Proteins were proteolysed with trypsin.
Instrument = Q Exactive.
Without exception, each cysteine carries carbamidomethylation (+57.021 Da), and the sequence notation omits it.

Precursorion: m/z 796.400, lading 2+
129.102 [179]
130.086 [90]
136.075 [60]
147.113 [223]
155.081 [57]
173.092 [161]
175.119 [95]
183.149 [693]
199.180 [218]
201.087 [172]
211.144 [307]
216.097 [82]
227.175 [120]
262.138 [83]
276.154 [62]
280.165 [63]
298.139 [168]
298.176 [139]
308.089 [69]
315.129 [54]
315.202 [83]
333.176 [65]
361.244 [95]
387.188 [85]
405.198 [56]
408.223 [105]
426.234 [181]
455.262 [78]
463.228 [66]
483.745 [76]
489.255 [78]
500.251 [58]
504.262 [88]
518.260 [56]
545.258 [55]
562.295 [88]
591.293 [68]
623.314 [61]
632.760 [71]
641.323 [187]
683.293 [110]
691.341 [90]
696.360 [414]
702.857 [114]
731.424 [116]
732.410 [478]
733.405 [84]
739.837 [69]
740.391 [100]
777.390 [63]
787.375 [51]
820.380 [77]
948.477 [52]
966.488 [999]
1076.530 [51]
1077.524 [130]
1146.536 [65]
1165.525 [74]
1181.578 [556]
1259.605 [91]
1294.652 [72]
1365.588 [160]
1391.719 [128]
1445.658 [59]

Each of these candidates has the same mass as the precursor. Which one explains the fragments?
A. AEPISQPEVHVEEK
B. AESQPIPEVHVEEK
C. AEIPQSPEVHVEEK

Answer: A

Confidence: confident
Annotated peaks:
ion	m/z
y1-H2O	129.102
y1-NH3	130.086
y1	147.113
a2	173.092
int. PI-CO	183.149
b2	201.087
int. PI	211.144
int. SQ	216.097
y2	276.154
int. PIS-H2O	280.165
b3	298.139
int. PIS	298.176
y3-H2O	387.188
y3	405.198
int. PISQ	426.234
int. PEVH	463.228
y8++	483.745
y4	504.262
int. PEVHV	562.295
y10++	591.293
y5-H2O	623.314
y5	641.323
int. PEVHVE	691.341
y12++	696.360
y6	740.391
y8-H2O	948.477
y8	966.488
y9-H2O	1076.530
y9-NH3	1077.524
y10	1181.578
y11	1294.652
y12	1391.719